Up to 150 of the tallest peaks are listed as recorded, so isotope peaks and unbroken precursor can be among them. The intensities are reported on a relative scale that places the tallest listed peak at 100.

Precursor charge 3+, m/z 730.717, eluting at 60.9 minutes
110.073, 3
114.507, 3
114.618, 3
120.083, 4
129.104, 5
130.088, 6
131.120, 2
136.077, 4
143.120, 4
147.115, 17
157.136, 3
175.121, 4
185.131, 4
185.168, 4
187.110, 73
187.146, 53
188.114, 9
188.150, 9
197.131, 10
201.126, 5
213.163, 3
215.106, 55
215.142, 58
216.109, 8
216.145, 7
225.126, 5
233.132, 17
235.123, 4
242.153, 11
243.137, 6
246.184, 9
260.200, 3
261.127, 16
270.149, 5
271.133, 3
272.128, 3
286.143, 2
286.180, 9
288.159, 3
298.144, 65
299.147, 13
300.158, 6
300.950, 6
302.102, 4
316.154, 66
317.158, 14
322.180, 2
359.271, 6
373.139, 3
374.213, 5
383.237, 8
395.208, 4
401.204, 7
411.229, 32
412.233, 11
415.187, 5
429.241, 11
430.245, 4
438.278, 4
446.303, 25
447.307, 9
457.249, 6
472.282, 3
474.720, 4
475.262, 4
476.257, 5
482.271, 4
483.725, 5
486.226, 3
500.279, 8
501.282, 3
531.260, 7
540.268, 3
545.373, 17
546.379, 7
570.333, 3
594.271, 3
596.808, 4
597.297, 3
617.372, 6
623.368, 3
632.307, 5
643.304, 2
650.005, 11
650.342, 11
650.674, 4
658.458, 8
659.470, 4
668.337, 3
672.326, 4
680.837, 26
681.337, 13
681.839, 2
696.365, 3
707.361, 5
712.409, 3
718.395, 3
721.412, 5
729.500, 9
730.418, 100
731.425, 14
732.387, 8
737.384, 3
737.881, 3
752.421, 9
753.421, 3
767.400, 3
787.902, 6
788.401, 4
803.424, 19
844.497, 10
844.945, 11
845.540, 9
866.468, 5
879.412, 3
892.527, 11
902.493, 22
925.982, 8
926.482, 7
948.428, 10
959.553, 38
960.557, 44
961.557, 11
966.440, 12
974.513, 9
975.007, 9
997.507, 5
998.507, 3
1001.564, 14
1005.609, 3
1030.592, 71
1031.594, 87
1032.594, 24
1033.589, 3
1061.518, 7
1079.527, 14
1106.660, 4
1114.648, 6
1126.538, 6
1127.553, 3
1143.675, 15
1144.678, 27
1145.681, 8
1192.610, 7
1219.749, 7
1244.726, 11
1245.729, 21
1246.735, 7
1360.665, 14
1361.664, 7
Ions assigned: 175.121 y1, 395.208 y3, 752.421 y6, 866.468 y7, 997.507 y8, 1126.538 y9, 632.307 y10^2+, 1360.665 y11, 680.837 y11^2+, 737.384 y12^2+, 787.902 y13^2+, 925.982 y15^2+, 974.513 y16^2+, 650.005 y16^3+, 243.137 b2, 672.326 y11-NH3^2+, 225.126 b2-H2O, 322.180 b3-H2O, 215.142 a2, 110.073 imm. H, 120.083 imm. F, 136.077 imm. Y, 216.145 a2 M+1, 650.342 y16^3+ M+1, 650.674 y16^3+ M+2, 681.337 y11^2+ M+1, 681.839 y11^2+ M+2, 737.881 y12^2+ M+1, 753.421 y6 M+1, 788.401 y13^2+ M+1, 926.482 y15^2+ M+1, 975.007 y16^2+ M+1, 998.507 y8 M+1, 1361.664 y11 M+1
Candidate: ELPYLTLPHEMNPFLGYR
Confidence: 90%
PTMs: none | Calculated mass: 2189.0979 Da | Explained intensity: 16% | Residues whose order the peaks leave open: E1-L2, Y4-L5, P13-L15, G16-Y17
Apparently also in the isolation window: DVTLADDAIVSLVK/2 at m/z 729.92, with 147.115 y1, 215.106 b2, 246.184 y2, 316.154 b3, 359.271 y3, 429.241 b4, 446.303 y4, 500.279 b5, 545.373 y5, 658.458 y6, 729.500 y7, 959.553 y9, 1030.592 y10, 1143.675 y11, 1244.726 y12

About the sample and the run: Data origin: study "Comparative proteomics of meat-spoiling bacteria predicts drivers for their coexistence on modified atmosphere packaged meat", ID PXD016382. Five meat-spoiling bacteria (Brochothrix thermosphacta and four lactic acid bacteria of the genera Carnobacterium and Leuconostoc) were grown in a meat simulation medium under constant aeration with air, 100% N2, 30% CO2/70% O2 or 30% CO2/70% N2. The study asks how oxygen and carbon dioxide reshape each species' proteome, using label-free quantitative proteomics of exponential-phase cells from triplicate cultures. Experimental condition: material: bacterial cells; medium: meat simulation medium; time: exponential growth phase. Peptides were generated by digestion with trypsin. For these measurements the instrument was Q Exactive HF-X and fragmentation was done by HCD.